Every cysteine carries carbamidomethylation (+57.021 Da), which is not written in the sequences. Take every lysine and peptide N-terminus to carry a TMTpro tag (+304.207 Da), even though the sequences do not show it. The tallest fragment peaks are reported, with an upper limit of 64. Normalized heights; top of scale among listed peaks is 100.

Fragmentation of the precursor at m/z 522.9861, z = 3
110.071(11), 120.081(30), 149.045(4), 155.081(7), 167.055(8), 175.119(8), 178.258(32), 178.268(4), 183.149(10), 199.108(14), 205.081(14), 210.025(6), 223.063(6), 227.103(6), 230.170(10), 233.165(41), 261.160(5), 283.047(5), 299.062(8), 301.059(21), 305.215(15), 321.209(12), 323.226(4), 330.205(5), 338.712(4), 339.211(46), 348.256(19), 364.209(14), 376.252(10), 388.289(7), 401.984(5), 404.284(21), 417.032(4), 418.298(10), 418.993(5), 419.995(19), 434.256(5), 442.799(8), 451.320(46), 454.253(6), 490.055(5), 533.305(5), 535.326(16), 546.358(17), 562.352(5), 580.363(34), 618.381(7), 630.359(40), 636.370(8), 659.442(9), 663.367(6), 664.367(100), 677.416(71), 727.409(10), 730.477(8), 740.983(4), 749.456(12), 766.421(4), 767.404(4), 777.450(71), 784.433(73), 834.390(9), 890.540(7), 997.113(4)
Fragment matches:
internal-PE-28	199.108
internal-PE	227.103
whole tag	305.215
y3-18^2+	330.205
y3^2+	339.211
b1	404.284
y1	451.320
b2	535.326
y2-18	562.352
y2	580.363
a3	636.370
b3	664.367
y3	677.416
a4	749.456
b4	777.450
b5	890.540
Proposed peptide: VMELLPEK - confident, 99%
Monoisotopic mass: 1565.9348 Da
Explained intensity: 46%
Bond coverage: 7 of 7
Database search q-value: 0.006

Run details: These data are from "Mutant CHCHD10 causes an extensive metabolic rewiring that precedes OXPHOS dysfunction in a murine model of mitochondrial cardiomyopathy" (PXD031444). The sample under study is from Mus musculus. Sample conditions: material: heart. The enzyme used for digestion was trypsin. Instrument: Orbitrap Fusion Lumos; fragmentation: HCD.